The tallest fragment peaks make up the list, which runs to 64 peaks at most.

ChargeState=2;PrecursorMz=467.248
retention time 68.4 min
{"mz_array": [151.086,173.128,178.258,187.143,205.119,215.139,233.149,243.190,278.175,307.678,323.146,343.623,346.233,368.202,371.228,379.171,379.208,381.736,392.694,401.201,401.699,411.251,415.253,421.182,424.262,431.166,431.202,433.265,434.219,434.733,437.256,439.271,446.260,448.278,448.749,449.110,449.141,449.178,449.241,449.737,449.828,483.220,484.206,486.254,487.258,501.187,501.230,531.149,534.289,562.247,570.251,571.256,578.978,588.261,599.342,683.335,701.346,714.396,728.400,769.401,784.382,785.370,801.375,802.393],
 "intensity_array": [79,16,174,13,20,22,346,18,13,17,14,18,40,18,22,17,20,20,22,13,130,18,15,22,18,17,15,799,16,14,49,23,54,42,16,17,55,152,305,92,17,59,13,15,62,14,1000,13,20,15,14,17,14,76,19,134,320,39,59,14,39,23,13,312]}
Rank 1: NSADISITL
Assignment confidence: 0.99
Lower-ranked matches: nothing close
Modifications: none
Formula: C39H68N10O16
Intensity explained: 64%
Protein: Structural maintenance of chromosomes protein 6 (SMC6, Q96SB8)
Location: 115-123
Taxon: Homo sapiens
Order taken from the database: N1-I5
Identified fragments:
b5: 501.230
y4: 433.265
y2: 233.149
b7: 701.346
b8: 802.393
b7-H2O: 683.335
b6: 588.261
b5-H2O: 483.220
y3: 346.233
b8-H2O: 784.382
y7-H2O: 714.396
b8-NH3: 785.370
y2-H2O: 215.139
y4-H2O: 415.253
b6-H2O: 570.251
b5-NH3: 484.206

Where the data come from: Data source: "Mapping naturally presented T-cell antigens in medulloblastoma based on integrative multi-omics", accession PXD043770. The biological source of the sample is Homo sapiens. Sample details: material: brain tumor tissue; clinical group: medulloblastoma; extract: HLA class I immunoprecipitation (W6/32). Prep note: protease digestion skipped. Instrument and fragmentation method: Orbitrap Fusion Lumos, CID.